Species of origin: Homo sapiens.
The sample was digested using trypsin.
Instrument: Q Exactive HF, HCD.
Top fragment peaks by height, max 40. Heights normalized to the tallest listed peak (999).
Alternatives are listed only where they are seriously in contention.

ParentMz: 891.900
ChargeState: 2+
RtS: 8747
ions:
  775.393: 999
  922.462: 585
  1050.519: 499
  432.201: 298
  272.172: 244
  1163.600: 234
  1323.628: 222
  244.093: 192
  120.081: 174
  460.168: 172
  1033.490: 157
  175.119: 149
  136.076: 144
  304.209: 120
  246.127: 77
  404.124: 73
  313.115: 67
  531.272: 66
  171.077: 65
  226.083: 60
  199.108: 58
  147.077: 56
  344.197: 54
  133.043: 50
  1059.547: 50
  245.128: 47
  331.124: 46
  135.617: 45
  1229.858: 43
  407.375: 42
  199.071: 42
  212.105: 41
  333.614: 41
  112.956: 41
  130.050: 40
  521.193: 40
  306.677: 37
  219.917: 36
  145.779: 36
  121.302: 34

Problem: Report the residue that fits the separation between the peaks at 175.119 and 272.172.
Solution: They sit 97.053 apart, and that matches proline (P) (residue mass 97.053).

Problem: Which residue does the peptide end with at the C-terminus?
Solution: R, arginine.

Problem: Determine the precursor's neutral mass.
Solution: It comes to 1781.785 Da, via (m/z − 1.00728) × 2.

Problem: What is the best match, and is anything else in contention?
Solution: {"DTNEC(+57.02)IQFPFVC(+57.02)PR": "99%"}

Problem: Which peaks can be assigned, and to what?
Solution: [(120.081, "imm. F"), (133.043, "imm. C(cam)"), (175.119, "y(1)"), (199.071, "b(2)-H2O"), (226.083, "internal NE-H2O"), (244.093, "internal NE"), (245.128, "internal FP"), (272.172, "y(2)"), (313.115, "b(3)-H2O"), (331.124, "b(3)"), (344.197, "internal PFV"), (404.124, "internal NEC(+57.02)"), (432.201, "y(3)"), (460.168, "b(4)"), (531.272, "y(4)"), (775.393, "y(6)"), (922.462, "y(7)"), (1033.490, "y(8)-NH3"), (1050.519, "y(8)"), (1163.600, "y(9)"), (1323.628, "y(10)")]

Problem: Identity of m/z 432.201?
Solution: The peak at m/z 432.201 comes from y(3), that is, the last 3 residues (CPR), charge 1+.

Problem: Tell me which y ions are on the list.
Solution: y1, y2, y3, y4, y6, y7, y8, y9 and y10.